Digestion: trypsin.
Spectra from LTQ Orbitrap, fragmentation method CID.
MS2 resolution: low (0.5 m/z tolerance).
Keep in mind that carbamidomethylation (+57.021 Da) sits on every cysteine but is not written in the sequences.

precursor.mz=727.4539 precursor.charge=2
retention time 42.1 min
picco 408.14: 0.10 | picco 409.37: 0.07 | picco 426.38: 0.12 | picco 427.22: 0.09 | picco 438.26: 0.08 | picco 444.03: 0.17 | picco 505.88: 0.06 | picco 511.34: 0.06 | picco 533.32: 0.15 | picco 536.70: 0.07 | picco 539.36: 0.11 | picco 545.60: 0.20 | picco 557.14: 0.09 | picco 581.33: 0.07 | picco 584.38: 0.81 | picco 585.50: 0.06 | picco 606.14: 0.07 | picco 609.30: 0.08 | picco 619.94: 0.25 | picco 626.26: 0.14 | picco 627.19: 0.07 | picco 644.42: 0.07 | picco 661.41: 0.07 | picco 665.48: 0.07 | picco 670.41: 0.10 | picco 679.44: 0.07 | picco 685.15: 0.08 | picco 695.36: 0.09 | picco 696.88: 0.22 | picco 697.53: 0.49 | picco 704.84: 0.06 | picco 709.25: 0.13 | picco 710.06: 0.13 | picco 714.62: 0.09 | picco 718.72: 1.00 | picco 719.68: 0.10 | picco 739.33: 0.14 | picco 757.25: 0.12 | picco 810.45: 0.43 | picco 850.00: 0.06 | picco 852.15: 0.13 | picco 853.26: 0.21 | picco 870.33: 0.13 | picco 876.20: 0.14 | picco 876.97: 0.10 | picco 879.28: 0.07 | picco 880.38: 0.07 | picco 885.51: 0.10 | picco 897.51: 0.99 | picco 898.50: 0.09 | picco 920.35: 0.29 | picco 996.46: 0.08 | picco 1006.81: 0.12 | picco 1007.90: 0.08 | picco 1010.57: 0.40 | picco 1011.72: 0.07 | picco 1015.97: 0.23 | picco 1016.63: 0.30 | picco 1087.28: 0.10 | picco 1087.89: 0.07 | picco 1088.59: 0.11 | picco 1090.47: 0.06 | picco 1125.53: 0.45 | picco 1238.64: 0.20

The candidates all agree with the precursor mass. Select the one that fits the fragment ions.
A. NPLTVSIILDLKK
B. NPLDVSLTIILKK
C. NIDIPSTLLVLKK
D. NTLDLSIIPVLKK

NTLDLSIIPVLKK, option D.

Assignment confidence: high
Interpreted peaks:
b4	444.03
y9++	505.88
b5-H2O	539.36
b5	557.14
y5	584.38
y5 iso1	585.50
y11++	619.94
b6-H2O	626.26
b6	644.42
y12-H2O++	661.41
y12++	670.41
y6-H2O	679.44
y6	697.53
prec-H2O++	718.72
b7-H2O	739.33
b7	757.25
y7	810.45
b8-NH3	853.26
b8	870.33
y8	897.51
y8 iso1	898.50
y9	1010.57
y9 iso1	1011.72
y10	1125.53
y11	1238.64